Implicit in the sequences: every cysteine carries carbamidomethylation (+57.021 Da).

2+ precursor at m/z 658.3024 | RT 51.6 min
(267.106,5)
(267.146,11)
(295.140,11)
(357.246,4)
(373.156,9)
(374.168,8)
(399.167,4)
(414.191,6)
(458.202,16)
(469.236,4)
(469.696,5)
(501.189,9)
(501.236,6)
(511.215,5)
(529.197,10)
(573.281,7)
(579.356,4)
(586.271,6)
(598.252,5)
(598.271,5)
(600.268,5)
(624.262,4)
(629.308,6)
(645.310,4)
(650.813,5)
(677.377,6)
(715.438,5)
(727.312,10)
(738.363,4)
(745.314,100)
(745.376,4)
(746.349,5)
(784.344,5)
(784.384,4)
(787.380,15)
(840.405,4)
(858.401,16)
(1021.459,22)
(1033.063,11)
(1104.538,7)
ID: FFYLPFEHSE
Conf.: 0.75
Competing matches: anything else (0.25)
Precursor neutral mass: 1314.590 Da
Interpreted peaks:
745.31	y6
1021.46	y8
458.20	b3
858.40	y7
295.14	b2
267.15	a2
727.31	y6-H2O
501.19	y4
373.16	y6^2+
374.17	internal PFE
267.11	internal EH
598.25	internal PFEHS

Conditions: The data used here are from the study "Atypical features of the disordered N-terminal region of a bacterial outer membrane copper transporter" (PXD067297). In terms of species, the sample is from Caulobacter vibrioides NA1000. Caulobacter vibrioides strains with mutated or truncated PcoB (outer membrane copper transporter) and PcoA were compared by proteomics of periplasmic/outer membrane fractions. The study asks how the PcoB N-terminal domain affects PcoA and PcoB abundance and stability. Sample conditions: strain: NA1000; medium: PYE. Proteins were subjected to digestion with trypsin. MS used: timsTOF Pro.